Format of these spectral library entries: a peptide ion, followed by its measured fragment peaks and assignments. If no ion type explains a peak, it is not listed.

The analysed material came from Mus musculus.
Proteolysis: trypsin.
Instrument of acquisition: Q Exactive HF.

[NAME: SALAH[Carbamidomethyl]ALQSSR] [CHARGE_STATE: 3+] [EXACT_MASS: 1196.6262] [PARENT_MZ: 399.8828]
m/z Int. annotation
84.045 0.09 imm Q-NH3
86.097 0.54 imm L/I
110.072 0.13 imm H
131.082 0.77 a2
157.134 0.23 internal AL-CO
158.093 0.09 y1-NH3
159.076 0.17 b2
175.119 0.24 y1
185.128 0.10 internal AL
238.130 0.07 internal AH[Carbamidomethyl]-CO
266.125 0.37 internal AH[Carbamidomethyl]
337.161 0.06 internal AH[Carbamidomethyl]A
349.182 0.12 y3
361.197 0.12 b7++
379.211 0.24 internal LAH[Carbamidomethyl]
450.245 0.11 internal ALAH[Carbamidomethyl]
477.240 0.12 y4
590.328 0.51 y5
661.363 0.90 y6
855.446 1.00 y7
926.477 0.30 y8
1039.564 0.19 y9
Conf.: high, 90%

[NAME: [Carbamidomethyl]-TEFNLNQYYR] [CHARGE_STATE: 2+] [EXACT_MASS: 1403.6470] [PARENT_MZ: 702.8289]
m/z Int. annotation
120.081 0.13 imm F
131.082 0.37 a1
136.076 0.06 imm Y
158.093 0.11 y1-NH3
175.119 0.15 y1
260.124 0.44 a2
262.119 0.06 internal FN
270.108 0.11 b2-H2O
288.119 0.34 b2
338.182 0.09 y2
435.188 0.05 b3
501.245 0.12 y3
612.277 0.05 y4-NH3
629.304 0.12 y4
726.321 0.08 y5-NH3
743.347 0.36 y5
856.432 0.31 y6
953.442 0.08 y7-NH3
970.475 0.52 y7
1100.517 0.15 y8-NH3
1117.543 1.00 y8
1246.584 0.14 y9
Conf.: high, 85%